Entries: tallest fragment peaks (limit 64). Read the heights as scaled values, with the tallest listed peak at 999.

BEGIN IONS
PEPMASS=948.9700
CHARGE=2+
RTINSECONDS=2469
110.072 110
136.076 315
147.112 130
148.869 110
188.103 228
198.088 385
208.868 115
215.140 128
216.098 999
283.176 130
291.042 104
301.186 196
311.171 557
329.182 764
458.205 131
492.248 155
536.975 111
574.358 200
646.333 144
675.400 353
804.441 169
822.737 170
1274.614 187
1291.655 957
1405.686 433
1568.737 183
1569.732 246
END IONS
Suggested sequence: NTLYNPENFETGTGIVK - 0.99
PTMs: none
Error: -0.6 ppm
Explained intensity: 87%
Bonds covered: 8 of 16
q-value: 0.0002
Specificity: one end was not made by the enzyme
Assignments: 147.112 y1 +K | 574.358 y6 | 675.400 y7 +T | 804.441 y8 +E | 1291.655 y12 | 646.333 y12++ | 1405.686 y13 +N | 1568.737 y14 +Y | 216.098 b2 +NT | 329.182 b3 +L | 492.248 b4 +Y | 1274.614 y12-NH3 | 198.088 b2-H2O | 311.171 b3-H2O | 188.103 a2 | 301.186 a3 | 215.140 internal TL | 136.076 imm. Y | 1569.732 y14 iso1

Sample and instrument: Proteins were digested with trypsin. Which instrument and fragmentation? Q Exactive HF and HCD.